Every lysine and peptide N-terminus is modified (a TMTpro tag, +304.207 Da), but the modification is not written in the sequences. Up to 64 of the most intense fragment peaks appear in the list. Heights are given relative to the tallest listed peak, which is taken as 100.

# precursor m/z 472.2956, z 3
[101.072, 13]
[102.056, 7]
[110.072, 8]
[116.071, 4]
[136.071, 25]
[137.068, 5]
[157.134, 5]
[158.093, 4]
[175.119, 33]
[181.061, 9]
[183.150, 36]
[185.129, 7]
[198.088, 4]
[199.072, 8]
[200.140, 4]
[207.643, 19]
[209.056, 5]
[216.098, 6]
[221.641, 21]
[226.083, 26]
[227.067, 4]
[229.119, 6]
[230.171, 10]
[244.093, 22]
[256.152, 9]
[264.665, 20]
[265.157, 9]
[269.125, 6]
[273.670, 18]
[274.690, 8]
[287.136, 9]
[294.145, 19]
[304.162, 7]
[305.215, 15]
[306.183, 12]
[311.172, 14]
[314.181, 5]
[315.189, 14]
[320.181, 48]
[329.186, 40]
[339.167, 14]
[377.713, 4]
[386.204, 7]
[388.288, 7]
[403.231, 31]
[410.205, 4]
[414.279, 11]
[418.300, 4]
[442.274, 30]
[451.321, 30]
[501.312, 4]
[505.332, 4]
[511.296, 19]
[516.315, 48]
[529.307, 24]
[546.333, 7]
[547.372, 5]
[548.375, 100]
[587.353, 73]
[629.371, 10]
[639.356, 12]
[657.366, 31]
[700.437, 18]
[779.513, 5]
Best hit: HSQPIPK (confidence 99%)
Mods: only the fixed ones
Matched intensity: 43%
Bonds covered: 6 of 6
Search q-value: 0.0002
Precursor neutral mass: 1413.865 Da
Order not shown by the fragments: none
Peak annotations: 101.072 imm Q | 110.072 imm H | 221.641 b1²⁺ | 256.152 b2-H2O²⁺ | 265.157 b2²⁺ | 274.690 y2²⁺ | 305.215 intact tag | 320.181 b3-H2O²⁺ | 329.186 b3²⁺ | 377.713 b4²⁺ | 414.279 a1 | 442.274 b1 | 451.321 y1 | 501.312 a2 | 511.296 b2-H2O | 529.307 b2 | 548.375 y2 | 629.371 a3 | 639.356 b3-H2O | 657.366 b3

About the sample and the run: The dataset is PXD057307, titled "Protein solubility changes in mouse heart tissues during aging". The sample was prepared from Mus musculus. The sample: material: heart tissue; fraction: 40. Peptides were produced with trypsin as the protease. Spectra were recorded on Q Exactive HF using HCD fragmentation.